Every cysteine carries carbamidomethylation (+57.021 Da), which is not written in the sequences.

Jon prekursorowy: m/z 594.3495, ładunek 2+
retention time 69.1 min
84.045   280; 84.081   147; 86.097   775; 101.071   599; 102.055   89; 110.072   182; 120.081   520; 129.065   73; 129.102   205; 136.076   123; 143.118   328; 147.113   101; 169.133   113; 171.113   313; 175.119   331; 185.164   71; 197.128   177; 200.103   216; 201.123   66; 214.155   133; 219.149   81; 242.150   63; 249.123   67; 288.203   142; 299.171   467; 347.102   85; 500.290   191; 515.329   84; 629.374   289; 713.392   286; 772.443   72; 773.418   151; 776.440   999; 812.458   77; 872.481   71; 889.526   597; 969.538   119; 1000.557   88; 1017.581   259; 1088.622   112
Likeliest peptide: VAQIFNNILR [99%]
Molecular formula: C54H90N16O14
Theoretical neutral mass: 1186.6822 Da
Mass error: +1.9 ppm
Intensity explained: 72%
Backbone bonds with an ion: 8 of 9
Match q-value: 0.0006
Source protein: Calcium-binding protein 39 (CAB39, Q9Y376)
Location: 98-107
Taxon: Homo sapiens
Specificity: one end was not made by the enzyme
Order taken from the database: N7-I8
Peak assignments:
immonium Q-NH3	84.045
immonium L/I	86.097
immonium Q	101.071
immonium F	120.081
a2	143.118
b2	171.113
y1	175.119
int. AQ	200.103
int. QI-CO	214.155
int. QI	242.150
y2	288.203
b3	299.171
y4	515.329
y5	629.374
y6	776.440
y7	889.526
y8-NH3	1000.557
y8	1017.581
y9	1088.622

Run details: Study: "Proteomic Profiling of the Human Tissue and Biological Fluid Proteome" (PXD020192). Organism(s): Homo sapiens. Recorded for this sample: material: medulla oblongata; clinical group: normal. Proteins were cut into peptides with trypsin. Tandem mass spectra were obtained on Q Exactive HF by means of HCD fragmentation.